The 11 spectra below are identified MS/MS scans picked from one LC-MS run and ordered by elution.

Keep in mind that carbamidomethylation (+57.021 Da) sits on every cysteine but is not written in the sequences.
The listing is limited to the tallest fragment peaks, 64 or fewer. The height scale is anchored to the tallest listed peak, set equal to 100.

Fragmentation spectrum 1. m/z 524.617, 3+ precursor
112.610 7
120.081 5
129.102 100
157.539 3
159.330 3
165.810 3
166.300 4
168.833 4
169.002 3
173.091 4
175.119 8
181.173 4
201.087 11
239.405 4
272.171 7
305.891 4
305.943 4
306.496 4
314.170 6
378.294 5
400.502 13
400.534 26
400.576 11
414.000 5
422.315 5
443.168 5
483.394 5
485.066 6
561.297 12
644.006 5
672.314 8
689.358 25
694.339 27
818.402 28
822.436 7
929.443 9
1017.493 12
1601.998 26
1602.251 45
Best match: LKAEIAQEQEEKR
Match confidence: 0.90
Bond coverage: 5 of 12
Protein match: Ubx6(Yeast)-related (G4VBJ2)
Residues: 180-192
Peak identities: y1 175.119 | y4 561.297 | y5 689.358 | y6 818.402 | y7-NH3 929.443 | y8 1017.493

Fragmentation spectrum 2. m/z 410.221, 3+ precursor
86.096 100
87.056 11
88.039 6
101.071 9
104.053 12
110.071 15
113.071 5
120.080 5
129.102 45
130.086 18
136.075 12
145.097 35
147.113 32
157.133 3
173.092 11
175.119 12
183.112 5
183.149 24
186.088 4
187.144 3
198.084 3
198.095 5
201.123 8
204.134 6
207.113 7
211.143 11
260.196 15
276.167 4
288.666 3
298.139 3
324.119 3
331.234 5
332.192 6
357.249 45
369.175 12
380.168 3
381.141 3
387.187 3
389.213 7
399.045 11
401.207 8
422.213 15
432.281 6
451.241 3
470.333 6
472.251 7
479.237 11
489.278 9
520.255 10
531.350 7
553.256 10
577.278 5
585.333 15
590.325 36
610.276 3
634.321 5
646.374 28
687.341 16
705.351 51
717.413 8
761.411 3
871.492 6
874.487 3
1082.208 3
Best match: NDKGQDTLPIK
Match confidence: 0.99
Bond coverage: 5 of 10
Peak identities: imm L/I 86.096 | a1 87.056 | imm D 88.039 | imm Q 101.071 | y1-H2O 129.102 | y1-NH3 130.086 | y1 147.113 | y2 260.196 | y3 357.249 | b7++ 380.168 | y4 470.333 | y8 871.492

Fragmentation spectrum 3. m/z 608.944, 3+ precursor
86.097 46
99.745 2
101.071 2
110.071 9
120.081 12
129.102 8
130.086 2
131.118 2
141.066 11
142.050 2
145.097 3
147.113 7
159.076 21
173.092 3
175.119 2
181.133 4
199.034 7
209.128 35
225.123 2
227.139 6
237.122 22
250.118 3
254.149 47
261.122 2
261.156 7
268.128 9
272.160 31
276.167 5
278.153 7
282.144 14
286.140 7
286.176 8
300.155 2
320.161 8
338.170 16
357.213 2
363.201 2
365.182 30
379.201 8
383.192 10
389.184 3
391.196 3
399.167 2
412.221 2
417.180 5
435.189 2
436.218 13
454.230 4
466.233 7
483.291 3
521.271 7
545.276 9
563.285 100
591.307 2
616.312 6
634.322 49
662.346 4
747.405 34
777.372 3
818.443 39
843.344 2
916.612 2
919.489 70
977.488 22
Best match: TGFDDVHSIATCPYNK
Match confidence: 0.90
Bond coverage: 4 of 15
Protein match: peptidylamidoglycolate lyase (C0L926)
Residues: 336-351
Peak identities: imm L/I 86.097 | imm H 110.071 | imm F 120.081 | y1-H2O 129.102 | y1-NH3 130.086 | b2-H2O 141.066 | y1 147.113 | b2 159.076 | y2 261.156 | a3 278.153 | y4 521.271

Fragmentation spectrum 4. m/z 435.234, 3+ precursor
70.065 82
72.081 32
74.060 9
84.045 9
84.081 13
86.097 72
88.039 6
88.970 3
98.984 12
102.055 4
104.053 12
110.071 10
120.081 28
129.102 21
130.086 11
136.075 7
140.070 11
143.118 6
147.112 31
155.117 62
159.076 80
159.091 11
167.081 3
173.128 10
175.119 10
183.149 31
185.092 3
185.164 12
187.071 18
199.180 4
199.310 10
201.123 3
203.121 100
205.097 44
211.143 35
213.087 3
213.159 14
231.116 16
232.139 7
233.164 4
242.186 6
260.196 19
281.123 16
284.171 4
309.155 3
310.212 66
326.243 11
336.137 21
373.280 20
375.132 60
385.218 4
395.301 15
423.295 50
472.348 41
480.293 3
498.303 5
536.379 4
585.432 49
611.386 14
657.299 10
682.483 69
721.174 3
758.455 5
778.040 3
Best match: ETDSLFLLTHK
Match confidence: 0.90
Bond coverage: 6 of 10
Protein match: DNA damage-binding protein 1 (A0A3Q0KTB3)
Residues: 73-83
Peak identities: y1++ 74.060 | imm E-H2O 84.045 | imm K-NH3 84.081 | imm L/I 86.097 | imm D 88.039 | a1 102.055 | imm H 110.071 | imm F 120.081 | y1-H2O 129.102 | y1-NH3 130.086 | y1 147.112 | b2-H2O 213.087 | y2 284.171 | y3 385.218 | y4-H2O 480.293 | y4 498.303 | y5 611.386 | y6 758.455

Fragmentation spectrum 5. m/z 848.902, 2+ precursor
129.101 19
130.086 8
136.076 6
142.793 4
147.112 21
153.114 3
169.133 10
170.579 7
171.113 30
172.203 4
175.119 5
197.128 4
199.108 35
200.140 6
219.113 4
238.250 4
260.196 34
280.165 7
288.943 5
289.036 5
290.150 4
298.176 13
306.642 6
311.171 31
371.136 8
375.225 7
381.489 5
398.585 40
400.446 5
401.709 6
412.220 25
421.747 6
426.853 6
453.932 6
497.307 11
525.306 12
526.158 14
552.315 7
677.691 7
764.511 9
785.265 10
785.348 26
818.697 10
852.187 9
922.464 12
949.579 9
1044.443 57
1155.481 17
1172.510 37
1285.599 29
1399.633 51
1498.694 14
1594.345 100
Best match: TPVNLQCVCSYDIK
Match confidence: 0.99
Bond coverage: 9 of 13
Protein match: C2H2-type domain-containing protein (A0A5K4F108)
Residues: 770-783
Peak identities: y1-H2O 129.101 | y1-NH3 130.086 | imm Y 136.076 | y1 147.112 | internal PV-CO 169.133 | a2 171.113 | internal PV 197.128 | b2 199.108 | y2 260.196 | b3-H2O 280.165 | b3 298.176 | internal PVN 311.171 | y3 375.225 | b4 412.220 | a5 497.307 | b5 525.306 | internal CSYD 526.158 | internal PVNLQ 552.315 | y6 785.348 | y8 1044.443 | y9-NH3 1155.481 | y9 1172.510 | y10 1285.599 | y11 1399.633 | y12 1498.694

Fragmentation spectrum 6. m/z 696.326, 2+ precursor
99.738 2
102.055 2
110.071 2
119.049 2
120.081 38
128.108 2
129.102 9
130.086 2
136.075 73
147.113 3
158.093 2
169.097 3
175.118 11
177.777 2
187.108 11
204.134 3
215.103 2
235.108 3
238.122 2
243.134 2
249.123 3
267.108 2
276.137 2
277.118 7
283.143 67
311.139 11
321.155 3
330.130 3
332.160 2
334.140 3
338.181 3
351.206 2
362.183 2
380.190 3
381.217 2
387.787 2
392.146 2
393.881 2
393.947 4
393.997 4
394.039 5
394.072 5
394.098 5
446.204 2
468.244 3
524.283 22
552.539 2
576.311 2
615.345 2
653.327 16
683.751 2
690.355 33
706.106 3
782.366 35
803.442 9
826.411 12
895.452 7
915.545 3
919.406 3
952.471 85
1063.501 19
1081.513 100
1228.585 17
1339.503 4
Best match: YFEGLEESVYR
Match confidence: 0.99
Bond coverage: 9 of 10
Protein match: T-complex protein 1 subunit theta (G4VPS5)
Residues: 21-31
Peak identities: imm E 102.055 | imm F 120.081 | imm Y 136.075 | y1-NH3 158.093 | internal SV-H2O 169.097 | y1 175.118 | internal SV 187.108 | internal LE 243.134 | internal FE-CO 249.123 | internal FE 277.118 | a2 283.143 | b2 311.139 | y2-NH3 321.155 | internal FEG 334.140 | y2 338.181 | y4 524.283 | y5 653.327 | y6 782.366 | y7 895.452 | y8 952.471 | y9-H2O 1063.501 | y9 1081.513 | y10 1228.585
Probably co-isolated: HELPVNLVGASAAPAYNYAK, 3+, precursor 695.70. Ions: y1 147.113 | b2 267.108 | b3 380.190 | b5 576.311 | b6 690.355 | b7 803.442 | y7 826.411

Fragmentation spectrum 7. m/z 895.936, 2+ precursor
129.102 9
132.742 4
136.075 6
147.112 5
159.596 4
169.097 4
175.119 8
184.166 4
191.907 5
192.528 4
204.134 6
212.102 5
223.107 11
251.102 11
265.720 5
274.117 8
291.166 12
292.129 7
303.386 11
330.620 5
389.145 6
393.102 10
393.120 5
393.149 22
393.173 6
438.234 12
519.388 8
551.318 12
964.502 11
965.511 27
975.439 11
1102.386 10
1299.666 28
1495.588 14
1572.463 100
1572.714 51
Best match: FSGM[+15.9949]SSTLGNELLFSGK
Match confidence: 0.90
Bond coverage: 7 of 16
Protein match: Phosphorylase b kinase regulatory subunit (A0A3Q0KRG1)
Residues: 443-459
Peak identities: y1-H2O 129.102 | y1 147.112 | y2 204.134 | b3-H2O 274.117 | y3 291.166 | b3 292.129 | y4 438.234 | y5 551.318 | y9 964.502

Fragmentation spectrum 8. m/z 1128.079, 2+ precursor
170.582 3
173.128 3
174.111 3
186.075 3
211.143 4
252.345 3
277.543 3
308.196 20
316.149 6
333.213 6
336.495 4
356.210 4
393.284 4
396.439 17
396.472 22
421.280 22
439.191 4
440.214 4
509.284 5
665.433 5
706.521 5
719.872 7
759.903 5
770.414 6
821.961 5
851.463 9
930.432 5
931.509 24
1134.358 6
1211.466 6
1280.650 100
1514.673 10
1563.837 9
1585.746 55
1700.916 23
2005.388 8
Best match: [-17.0265]-QQSIDPPIIPHDPDVTSVSVK
Match confidence: 0.90
Bond coverage: 5 of 20
Protein match: PDZ domain-containing protein (A0A3Q0KKX8)
Residues: 192-212
Peak identities: internal PPI 308.196 | internal SID 316.149 | y3 333.213 | internal PPII 421.280 | b4 440.214 | y9 931.509 | y12 1280.650 | y16 1700.916

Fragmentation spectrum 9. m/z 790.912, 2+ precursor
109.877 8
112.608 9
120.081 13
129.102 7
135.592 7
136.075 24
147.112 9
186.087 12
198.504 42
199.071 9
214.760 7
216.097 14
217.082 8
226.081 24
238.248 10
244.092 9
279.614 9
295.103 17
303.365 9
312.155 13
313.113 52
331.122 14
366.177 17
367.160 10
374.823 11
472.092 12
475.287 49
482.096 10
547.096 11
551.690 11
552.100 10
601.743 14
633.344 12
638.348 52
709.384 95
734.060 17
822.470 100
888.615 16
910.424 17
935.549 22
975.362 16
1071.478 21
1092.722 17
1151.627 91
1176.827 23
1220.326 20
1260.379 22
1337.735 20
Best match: ENSVDTLLAYSQLK
Match confidence: 0.99
Bond coverage: 9 of 13
Protein match: Aldedh domain-containing protein (G4VAZ9)
Residues: 485-498
Peak identities: y1-H2O 129.102 | imm Y 136.075 | y1 147.112 | internal DT-H2O 199.071 | a2 216.097 | internal DT 217.082 | b2-H2O 226.081 | b2 244.092 | b3-H2O 313.113 | b3 331.122 | y4 475.287 | y5 638.348 | y6 709.384 | y7 822.470 | y8 935.549 | y10 1151.627 | y12 1337.735

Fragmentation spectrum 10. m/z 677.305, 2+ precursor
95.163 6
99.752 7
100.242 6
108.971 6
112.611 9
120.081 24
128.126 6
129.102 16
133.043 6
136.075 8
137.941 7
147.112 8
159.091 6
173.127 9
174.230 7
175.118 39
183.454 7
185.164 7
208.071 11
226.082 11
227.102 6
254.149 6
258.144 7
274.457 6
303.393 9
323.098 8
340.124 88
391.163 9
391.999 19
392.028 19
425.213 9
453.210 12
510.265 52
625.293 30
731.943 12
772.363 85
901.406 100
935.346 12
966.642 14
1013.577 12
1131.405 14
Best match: [-17.0265]-QNNLEFDSFTR
Match confidence: 0.99
Bond coverage: 7 of 10
Protein match: Farnesyl pyrophosphate synthase (G4VEL6)
Residues: 204-214
Peak identities: imm F 120.081 | y1 175.118 | b2-H2O 208.071 | b2 226.082 | b3-NH3 323.098 | b3 340.124 | a4 425.213 | b4 453.210 | y4 510.265 | y5 625.293 | y6 772.363 | y7 901.406

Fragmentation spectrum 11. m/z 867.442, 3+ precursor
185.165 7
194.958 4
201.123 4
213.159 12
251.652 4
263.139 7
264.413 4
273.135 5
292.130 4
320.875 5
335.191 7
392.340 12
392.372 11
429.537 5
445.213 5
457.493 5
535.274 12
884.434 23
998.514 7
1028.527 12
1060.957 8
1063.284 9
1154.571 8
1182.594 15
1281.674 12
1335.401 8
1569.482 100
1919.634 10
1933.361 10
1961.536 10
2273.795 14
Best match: VILPM[+15.9949]TVEEYQVGQLYSVAETSK
Match confidence: 0.90
Bond coverage: 7 of 22
Protein match: Phosphatidylinositol transfer protein (A0A5K4FAB3)
Residues: 8-30
Peak identities: a2 185.165 | b2 213.159 | y3 335.191 | internal PM[+15.9949]TV 445.213 | y5 535.274 | y8 884.434 | b9 1028.527 | y11 1182.594 | y12 1281.674

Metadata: Sample from Schistosoma mansoni. The sample: material: esophageal fragment of adult worm; time: adult, 45 days after mouse infection. The proteins underwent trypsin digestion. Mass spectrometer used: Q Exactive HF.